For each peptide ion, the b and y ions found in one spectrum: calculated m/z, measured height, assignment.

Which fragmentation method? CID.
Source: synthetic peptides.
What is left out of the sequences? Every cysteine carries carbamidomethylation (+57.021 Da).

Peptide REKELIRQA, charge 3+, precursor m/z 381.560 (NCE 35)
1. [207.627:2] b3++
2. [218.114:4] y2+
3. [244.153:2] y4++
4. [272.148:48] b4++
5. [286.151:23] b2+
6. [300.695:13] y5++
7. [328.690:64] b5++
8. [374.215:75] y3+
9. [414.246:64] b3+
10. [429.264:5] y7++
11. [463.283:20] b7++
12. [487.299:100] y4+
13. [527.312:18] b8++
14. [543.289:26] b4+
15. [600.383:52] y5+
16. [656.373:5] b5+
17. [729.425:6] y6+
18. [769.457:1] b6+
19. [857.520:1] y7+

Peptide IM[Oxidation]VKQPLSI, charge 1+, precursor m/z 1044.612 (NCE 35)
1. [332.218:1] y3+
2. [360.195:8] b3+
3. [429.271:4] y4+
4. [488.290:11] b4+
5. [557.329:13] y5+
6. [616.349:100] b5+
7. [685.424:16] y6+
8. [713.401:2] b6+
9. [784.493:14] y7+
10. [826.486:26] b7+
11. [913.518:30] b8+
12. [931.528:5] y8+

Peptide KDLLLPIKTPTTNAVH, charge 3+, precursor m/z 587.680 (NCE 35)
1. [244.129:7] b2+
2. [255.145:2] y2+
3. [271.140:1] y5++
4. [292.194:1] b5++
5. [321.664:2] y6++
6. [326.182:1] y3+
7. [357.213:14] b3+
8. [370.190:21] y7++
9. [397.263:1] b7++
10. [420.714:26] y8++
11. [440.225:9] y4+
12. [461.310:2] b8++
13. [470.297:14] b4+
14. [484.762:12] y9++
15. [511.834:21] b9++
16. [541.273:7] y5+
17. [541.304:7] y10++
18. [560.360:1] b10++
19. [583.381:1] b5+
20. [589.830:1] y11++
21. [610.884:1] b11++
22. [642.321:8] y6+
23. [646.372:26] y12++
24. [661.408:1] b12++
25. [680.434:3] b6+
26. [702.914:13] y13++
27. [718.430:2] b13++
28. [739.373:71] y7+
29. [753.948:6] b14++
30. [759.456:26] y14++
31. [793.518:24] b7+
32. [803.482:53] b15++
33. [816.970:100] y15++
34. [840.421:27] y8+
35. [921.613:38] b8+
36. [968.516:5] y9+
37. [1022.661:6] b9+
38. [1081.600:1] y10+
39. [1119.714:1] b10+
40. [1178.653:3] y11+
41. [1220.761:1] b11+
42. [1291.737:1] y12+
43. [1321.809:1] b12+

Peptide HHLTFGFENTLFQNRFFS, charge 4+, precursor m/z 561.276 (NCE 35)
1. [231.787:1] b6+++
2. [245.132:5] b4++
3. [253.118:16] y2+
4. [275.125:4] b2+
5. [278.648:1] y4++
6. [318.666:2] b5++
7. [323.824:2] b8+++
8. [335.669:2] y5++
9. [347.177:7] b6++
10. [388.209:3] b3+
11. [395.521:15] b10+++
12. [399.698:7] y6++
13. [400.187:9] y3+
14. [420.711:15] b7++
15. [433.216:35] b11+++
16. [473.233:46] y7++
17. [482.238:39] b12+++
18. [485.233:13] b8++
19. [489.257:9] b4+
20. [529.775:13] y8++
21. [542.254:28] b9++
22. [556.288:4] y4+
23. [580.298:5] y9++
24. [592.778:81] b10++
25. [636.325:6] b5+
26. [637.320:3] y10++
27. [649.320:100] b11++
28. [663.995:2] b16+++
29. [670.331:22] y5+
30. [693.347:12] b6+
31. [701.841:3] y11++
32. [702.346:5] y17+++
33. [713.018:77] b17+++
34. [722.854:18] b12++
35. [775.375:9] y12++
36. [786.883:8] b13++
37. [798.389:24] y6+
38. [840.415:5] b7+
39. [843.905:3] b14++
40. [877.420:4] y14++
41. [921.955:38] b15++
42. [927.944:7] y15++
43. [945.458:30] y7+
44. [969.458:1] b8+
45. [984.486:1] y16++
46. [1053.016:1] y17++
47. [1069.024:1] b17++
48. [1083.501:1] b9+
49. [1184.548:1] b10+
50. [1297.632:1] b11+
51. [1444.701:1] b12+

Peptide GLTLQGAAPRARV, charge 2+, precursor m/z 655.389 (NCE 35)
1. [272.160:49] b3+
2. [274.187:5] y2+
3. [335.211:3] y6++
4. [345.224:19] y3+
5. [370.730:5] y7++
6. [385.245:13] b4+
7. [399.241:12] y8++
8. [463.270:16] y9++
9. [483.280:8] b10++
10. [501.326:2] y4+
11. [513.303:12] b5+
12. [519.812:35] y10++
13. [570.325:42] b6+
14. [570.336:42] y11++
15. [596.849:100] b12++
16. [598.378:43] y5+
17. [641.362:11] b7+
18. [669.415:11] y6+
19. [712.399:11] b8+
20. [740.453:12] y7+
21. [797.474:50] y8+
22. [809.452:27] b9+
23. [925.533:24] y9+
24. [965.553:28] b10+
25. [1036.590:25] b11+
26. [1038.617:6] y10+
27. [1139.664:2] y11+

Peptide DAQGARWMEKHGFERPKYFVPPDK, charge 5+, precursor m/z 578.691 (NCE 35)
1. [180.100:1] y3++
2. [187.071:20] b2+
3. [228.626:25] y4++
4. [262.140:2] y2+
5. [278.160:2] y5++
6. [300.148:3] b6++
7. [315.130:11] b3+
8. [359.193:11] y3+
9. [364.203:3] y9+++
10. [372.151:5] b4+
11. [393.188:2] b7++
12. [416.236:4] y10+++
13. [433.226:9] y7++
14. [437.540:2] b11+++
15. [443.188:6] b5+
16. [456.245:100] y4+
17. [456.547:100] b12+++
18. [459.250:8] y11+++
19. [497.274:11] y8++
20. [505.570:11] b13+++
21. [508.273:10] y12+++
22. [523.230:13] b9++
23. [527.280:23] y13+++
24. [572.967:1] y14+++
25. [587.277:8] b10++
26. [599.290:13] b6+
27. [600.618:13] b15+++
28. [615.665:55] y15+++
29. [623.851:10] y10++
30. [632.969:20] b16+++
31. [655.807:14] b11++
32. [658.679:35] y16+++
33. [684.317:12] b12++
34. [702.359:33] y17+++
35. [702.382:33] y6+
36. [757.852:7] b13++
37. [761.906:18] y12++
38. [764.386:20] y18+++
39. [779.044:11] b19+++
40. [785.369:12] b7+
41. [790.417:48] y13++
42. [812.067:80] b20+++
43. [816.420:7] y19+++
44. [822.373:3] b14++
45. [840.099:4] y20+++
46. [844.418:4] b21+++
47. [858.946:40] y14++
48. [859.106:40] y21+++
49. [865.445:4] y7+
50. [900.423:2] b15++
51. [901.792:2] y22+++
52. [916.409:3] b8+
53. [925.471:1] y23+++
54. [987.515:9] y16++
55. [993.540:1] y8+
56. [1045.452:3] b9+
57. [1053.036:1] y17++
58. [1090.593:1] y9+
59. [1094.529:1] b18++
60. [1173.547:2] b10+
61. [1259.644:1] y20++
62. [1387.703:1] y23++

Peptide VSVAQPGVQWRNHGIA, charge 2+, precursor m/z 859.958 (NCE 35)
1. [286.176:1] b3+
2. [357.213:4] b4+
3. [397.219:3] y4+
4. [485.272:5] b5+
5. [491.254:1] y8++
6. [511.262:2] y5+
7. [540.789:1] y9++
8. [569.299:1] y10++
9. [582.325:1] b6+
10. [617.826:21] y11++
11. [639.346:1] b7+
12. [661.852:1] b12++
13. [667.363:8] y6+
14. [681.855:2] y12++
15. [717.373:12] y13++
16. [730.381:21] b13++
17. [738.414:4] b8+
18. [758.892:31] b14++
19. [766.908:10] y14++
20. [810.424:4] y15++
21. [815.434:75] b15++
22. [853.443:8] y7+
23. [866.473:1] b9+
24. [981.501:17] y8+
25. [1052.552:2] b10+
26. [1080.570:2] y9+
27. [1137.591:5] y10+
28. [1208.653:4] b11+
29. [1234.644:100] y11+
30. [1322.696:4] b12+
31. [1362.703:5] y12+
32. [1433.740:2] y13+
33. [1459.755:1] b13+
34. [1516.777:1] b14+

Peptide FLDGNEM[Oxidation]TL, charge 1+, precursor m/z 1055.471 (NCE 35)
1. [376.187:6] b3+
2. [380.185:12] y3+
3. [509.228:12] y4+
4. [547.251:15] b5+
5. [623.271:9] y5+
6. [676.294:77] b6+
7. [680.292:26] y6+
8. [795.319:100] y7+
9. [823.329:74] b7+
10. [908.403:9] y8+
11. [924.377:80] b8+

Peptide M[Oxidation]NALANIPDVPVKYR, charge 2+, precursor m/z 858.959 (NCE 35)
1. [262.086:3] b2+
2. [333.123:8] b3+
3. [338.182:3] y2+
4. [438.751:1] y7++
5. [446.207:5] b4+
6. [466.277:3] y3+
7. [487.277:1] y8++
8. [517.244:3] b5+
9. [565.346:1] y4+
10. [631.287:4] b6+
11. [636.359:2] y11++
12. [662.398:29] y5+
13. [692.901:3] y12++
14. [728.420:11] y13++
15. [744.371:27] b7+
16. [761.467:35] y6+
17. [785.441:1] y14++
18. [841.424:9] b8+
19. [876.494:2] y7+
20. [956.451:6] b9+
21. [973.547:100] y8+
22. [1055.519:6] b10+
23. [1086.631:12] y9+
24. [1152.572:1] b11+
25. [1200.674:16] y10+
26. [1251.640:1] b12+
27. [1271.711:14] y11+
28. [1379.735:1] b13+
29. [1384.795:5] y12+
30. [1455.832:1] y13+
31. [1542.798:1] b14+
32. [1569.875:1] y14+

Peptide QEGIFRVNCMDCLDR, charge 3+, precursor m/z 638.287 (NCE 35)
1. [175.119:1] y1+
2. [202.119:1] y3++
3. [258.108:3] b2+
4. [282.134:1] y4++
5. [290.146:3] y2+
6. [315.130:3] b3+
7. [339.647:3] y5++
8. [366.195:1] b6++
9. [403.230:5] y3+
10. [405.168:2] y6++
11. [428.214:2] b4+
12. [472.751:3] b8++
13. [485.183:6] y7++
14. [542.204:7] y8++
15. [552.766:8] b9++
16. [563.261:21] y4+
17. [575.282:1] b5+
18. [591.739:6] y9++
19. [618.287:8] b10++
20. [669.789:16] y10++
21. [675.800:1] b11++
22. [678.288:27] y5+
23. [731.383:1] b6+
24. [743.323:100] y11++
25. [799.865:5] y12++
26. [809.328:10] y6+
27. [812.357:2] b13++
28. [828.376:46] y13++
29. [830.452:4] b7+
30. [869.871:29] b14++
31. [892.897:2] y14++
32. [944.495:1] b8+
33. [969.359:7] y7+
34. [1083.402:4] y8+
35. [1104.526:1] b9+
36. [1182.470:1] y9+
37. [1235.566:1] b10+

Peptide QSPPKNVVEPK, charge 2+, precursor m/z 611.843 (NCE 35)
1. [216.098:17] b2+
2. [244.166:13] y2+
3. [286.176:1] y5++
4. [313.151:1] b3+
5. [343.198:1] y6++
6. [373.208:5] y3+
7. [376.208:1] b7++
8. [410.203:1] b4+
9. [472.277:7] y4+
10. [490.264:2] b9++
11. [504.298:100] y9++
12. [538.298:2] b5+
13. [685.388:4] y6+
14. [751.410:33] b7+
15. [813.483:1] y7+
16. [850.478:2] b8+
17. [910.536:3] y8+
18. [979.521:8] b9+
19. [1007.588:22] y9+
20. [1076.573:1] b10+

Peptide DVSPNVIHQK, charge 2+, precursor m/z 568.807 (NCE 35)
1. [215.103:9] b2+
2. [275.171:5] y2+
3. [302.135:6] b3+
4. [369.716:4] y6++
5. [399.187:1] b4+
6. [412.230:10] y3+
7. [418.243:53] y7++
8. [431.725:1] b8++
9. [461.759:100] y8++
10. [511.293:11] y9++
11. [513.230:1] b5+
12. [525.314:15] y4+
13. [612.299:6] b6+
14. [624.383:5] y5+
15. [725.383:4] b7+
16. [738.426:4] y6+
17. [835.478:38] y7+
18. [862.442:11] b8+
19. [922.510:21] y8+
20. [990.500:7] b9+
21. [1021.579:1] y9+

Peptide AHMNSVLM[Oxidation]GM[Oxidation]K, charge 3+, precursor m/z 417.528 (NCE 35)
1. [147.113:2] y1+
2. [176.088:1] y3++
3. [209.103:1] b2+
4. [249.606:3] y4++
5. [271.113:8] b5++
6. [294.148:1] y2+
7. [320.647:44] b6++
8. [340.144:1] b3+
9. [351.170:12] y3+
10. [355.682:4] y6++
11. [377.189:16] b7++
12. [399.198:8] y7++
13. [450.707:12] b8++
14. [454.187:2] b4+
15. [456.220:1] y8++
16. [479.218:2] b9++
17. [498.205:29] y4+
18. [521.740:1] y9++
19. [541.219:25] b5+
20. [552.735:5] b10++
21. [590.270:3] y10++
22. [611.289:100] y5+
23. [640.287:20] b6+
24. [710.358:1] y6+
25. [753.371:2] b7+
26. [957.428:1] b9+

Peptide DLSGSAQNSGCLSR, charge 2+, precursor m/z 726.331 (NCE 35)
1. [229.118:2] b2+
2. [262.151:13] y2+
3. [316.150:4] b3+
4. [373.172:3] b4+
5. [375.235:13] y3+
6. [397.185:1] y7++
7. [460.204:9] b5+
8. [461.214:2] y8++
9. [496.733:2] y9++
10. [531.241:14] b6+
11. [535.266:11] y4+
12. [540.249:4] y10++
13. [568.759:15] y11++
14. [592.287:33] y5+
15. [612.275:100] y12++
16. [659.299:23] b7+
17. [668.817:7] y13++
18. [679.319:40] y6+
19. [773.342:14] b8+
20. [793.362:56] y7+
21. [860.374:14] b9+
22. [917.396:5] b10+
23. [921.421:50] y8+
24. [992.458:40] y9+
25. [1077.427:7] b11+
26. [1079.490:15] y10+
27. [1136.511:18] y11+
28. [1190.511:14] b12+
29. [1223.543:8] y12+
30. [1277.543:11] b13+